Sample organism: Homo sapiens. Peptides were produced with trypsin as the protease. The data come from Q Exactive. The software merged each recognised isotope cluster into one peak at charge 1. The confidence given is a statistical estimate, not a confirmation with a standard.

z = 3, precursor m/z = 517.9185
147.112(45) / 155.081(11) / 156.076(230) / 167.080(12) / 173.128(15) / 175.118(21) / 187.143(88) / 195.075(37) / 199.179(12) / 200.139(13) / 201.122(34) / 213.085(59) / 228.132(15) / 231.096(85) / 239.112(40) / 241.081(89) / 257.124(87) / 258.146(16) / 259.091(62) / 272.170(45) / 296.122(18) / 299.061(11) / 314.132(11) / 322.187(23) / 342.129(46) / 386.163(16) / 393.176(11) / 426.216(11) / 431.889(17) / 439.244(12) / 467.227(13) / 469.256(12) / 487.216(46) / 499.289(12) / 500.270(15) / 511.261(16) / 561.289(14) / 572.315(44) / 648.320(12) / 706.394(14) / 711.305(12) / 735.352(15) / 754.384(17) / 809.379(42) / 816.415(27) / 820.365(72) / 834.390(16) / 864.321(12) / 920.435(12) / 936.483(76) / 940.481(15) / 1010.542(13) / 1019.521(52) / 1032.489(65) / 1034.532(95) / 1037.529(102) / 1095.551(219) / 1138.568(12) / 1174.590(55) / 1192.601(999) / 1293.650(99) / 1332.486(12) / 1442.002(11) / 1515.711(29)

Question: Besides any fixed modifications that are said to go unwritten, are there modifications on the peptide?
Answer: The answer is no.

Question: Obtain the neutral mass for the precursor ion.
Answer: Mass (neutral) 1550.734 Da, computed as (m/z − 1.00728) × 3.

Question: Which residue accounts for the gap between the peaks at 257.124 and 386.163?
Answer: The gap amounts to 129.039; the matching residue is glutamate (E) at residue mass 129.043.

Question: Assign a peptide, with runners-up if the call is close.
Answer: EETPGQRPAVTETH - 99%

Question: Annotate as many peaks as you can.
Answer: [(156.076, "y1"), (257.124, "y2"), (386.163, "y3"), (487.216, "y4"), (1095.551, "y10"), (1192.601, "y11"), (1293.650, "y12"), (431.889, "y12 3+"), (259.091, "b2"), (648.320, "b12 2+"), (239.112, "y2-H2O"), (511.261, "y9-NH3 2+"), (1174.590, "y11-H2O"), (241.081, "b2-H2O"), (342.129, "b3-H2O"), (231.096, "a2"), (155.081, "int(PG)"), (173.128, "int(VT-CO)"), (201.122, "int(VT)")]